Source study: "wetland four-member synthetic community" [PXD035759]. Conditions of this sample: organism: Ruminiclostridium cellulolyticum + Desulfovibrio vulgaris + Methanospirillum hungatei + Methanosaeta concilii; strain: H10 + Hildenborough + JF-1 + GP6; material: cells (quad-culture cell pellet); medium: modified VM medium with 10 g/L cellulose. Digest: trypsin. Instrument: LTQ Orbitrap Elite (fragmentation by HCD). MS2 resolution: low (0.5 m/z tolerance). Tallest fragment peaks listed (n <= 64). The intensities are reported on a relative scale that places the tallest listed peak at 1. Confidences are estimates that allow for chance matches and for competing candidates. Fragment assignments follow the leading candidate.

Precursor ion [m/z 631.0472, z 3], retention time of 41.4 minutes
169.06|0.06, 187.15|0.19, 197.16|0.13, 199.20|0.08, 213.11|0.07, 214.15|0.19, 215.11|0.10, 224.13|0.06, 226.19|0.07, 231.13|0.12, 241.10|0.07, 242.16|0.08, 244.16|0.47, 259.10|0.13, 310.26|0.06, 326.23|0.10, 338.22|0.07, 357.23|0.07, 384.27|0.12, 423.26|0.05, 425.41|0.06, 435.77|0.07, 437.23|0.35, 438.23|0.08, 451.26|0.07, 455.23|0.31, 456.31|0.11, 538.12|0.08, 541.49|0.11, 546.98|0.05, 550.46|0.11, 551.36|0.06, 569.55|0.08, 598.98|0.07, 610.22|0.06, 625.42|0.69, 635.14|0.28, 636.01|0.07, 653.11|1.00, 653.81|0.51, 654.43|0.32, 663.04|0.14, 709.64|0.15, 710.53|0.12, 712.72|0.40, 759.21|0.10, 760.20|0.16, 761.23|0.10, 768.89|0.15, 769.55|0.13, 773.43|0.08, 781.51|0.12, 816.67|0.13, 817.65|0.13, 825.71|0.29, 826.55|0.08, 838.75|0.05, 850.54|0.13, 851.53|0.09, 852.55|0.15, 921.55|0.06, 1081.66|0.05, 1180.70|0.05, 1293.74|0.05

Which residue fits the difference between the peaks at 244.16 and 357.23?
The difference is 113.07, which corresponds to leucine or isoleucine (L/I), residue mass 113.08.

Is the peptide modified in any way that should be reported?
No, none.

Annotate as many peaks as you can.
* 244.16 = y2
* 357.23 = y3
* 569.55 = y5
* 781.51 = y7
* 852.55 = y8
* 1081.66 = y10
* 541.49 = y10²⁺
* 598.98 = y11²⁺
* 663.04 = y12²⁺
* 712.72 = y13²⁺
* 768.89 = y14²⁺
* 825.71 = y15²⁺
* 242.16 = b2
* 226.19 = y2-H2O
* 224.13 = b2-H2O
* 338.22 = b3-NH3
* 451.26 = b4-NH3
* 550.46 = b5-NH3
* 546.98 = b10-H2O²⁺
* 653.11 = b12-H2O²⁺
* 709.64 = b13-H2O²⁺
* 759.21 = b14-H2O²⁺
* 214.15 = a2
* 625.42 = parent-H2O³⁺

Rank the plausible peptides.
QIIIVQDTKAPDLVIPK
Confidence in the match: 99%

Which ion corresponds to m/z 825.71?
m/z: 825.71 | Ion: y15²⁺ | Description: the last 15 residues (IIVQDTKAPDLVIPK), charge 2+

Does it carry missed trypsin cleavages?
1 left uncut: after K9.

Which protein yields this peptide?
Type 3a cellulose-binding domain protein (Ccel_1491, B8I218, Ruminiclostridium cellulolyticum), residues 681 to 697.

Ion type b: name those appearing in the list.
b2.